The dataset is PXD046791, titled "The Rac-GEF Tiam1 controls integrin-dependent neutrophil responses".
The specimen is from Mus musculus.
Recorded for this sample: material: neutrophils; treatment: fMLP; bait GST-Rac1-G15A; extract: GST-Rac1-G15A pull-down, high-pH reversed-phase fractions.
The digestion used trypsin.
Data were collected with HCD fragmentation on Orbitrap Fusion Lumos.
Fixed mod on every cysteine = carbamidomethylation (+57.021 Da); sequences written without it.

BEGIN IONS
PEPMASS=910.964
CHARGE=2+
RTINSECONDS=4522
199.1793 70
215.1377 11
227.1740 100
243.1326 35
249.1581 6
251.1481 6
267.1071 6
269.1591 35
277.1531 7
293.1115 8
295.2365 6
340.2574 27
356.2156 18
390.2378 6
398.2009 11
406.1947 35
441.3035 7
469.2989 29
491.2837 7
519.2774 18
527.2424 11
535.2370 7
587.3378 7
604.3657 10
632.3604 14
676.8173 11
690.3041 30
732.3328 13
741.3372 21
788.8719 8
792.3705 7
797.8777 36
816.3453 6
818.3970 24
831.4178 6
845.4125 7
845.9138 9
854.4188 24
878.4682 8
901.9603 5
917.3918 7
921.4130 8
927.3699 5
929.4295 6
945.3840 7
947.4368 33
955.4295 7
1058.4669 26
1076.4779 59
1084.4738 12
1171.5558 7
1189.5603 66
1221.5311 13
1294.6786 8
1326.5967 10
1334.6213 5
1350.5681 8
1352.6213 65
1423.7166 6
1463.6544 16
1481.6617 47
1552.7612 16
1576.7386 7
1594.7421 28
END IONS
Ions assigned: a2 at 199.1793 | LE-CO internal at 215.1377 | b2 at 227.1740 | LE internal at 243.1326 | YL-CO internal at 249.1581 | y2-H2O at 251.1481 | EH internal at 267.1071 | y2 at 269.1591 | YL internal at 277.1531 | EY internal at 293.1115 | b3 at 340.2574 | LLE internal at 356.2156 | y3 at 398.2009 | LEY internal at 406.1947 | a4 at 441.3035 | b4 at 469.2989 | LLEY internal at 519.2774 | y4 at 527.2424 | EYLE internal at 535.2370 | a5 at 604.3657 | b5 at 632.3604 | y10^2+ at 676.8173 | y5 at 690.3041 | y11-H2O^2+ at 732.3328 | y11^2+ at 741.3372 | y12-H2O^2+ at 788.8719 | y12^2+ at 797.8777 | y6 at 818.3970 | b13^2+ at 845.4125 | y13-NH3^2+ at 845.9138 | y13^2+ at 854.4188 | parent-H2O^2+ at 901.9603 | y7-H2O at 929.4295 | y7 at 947.4368 | y8-H2O at 1058.4669 | y8 at 1076.4779 | y9-H2O at 1171.5558 | y9 at 1189.5603 | b10 at 1294.6786 | y10-H2O at 1334.6213 | y10 at 1352.6213 | b11 at 1423.7166 | y11-H2O at 1463.6544 | y11 at 1481.6617 | b12 at 1552.7612 | y12-H2O at 1576.7386 | y12 at 1594.7421
Sequence: LLLEYLEEKYEEHL
ID confidence: 99%
Mods: none; Molecular formula: C85H129N17O27; Calculated mass: 1819.9244 Da; Explained intensity: 89%; Bond coverage: 13 of 13; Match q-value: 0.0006; Neutral mass: 1819.913 Da; Specificity: one end was not made by the enzyme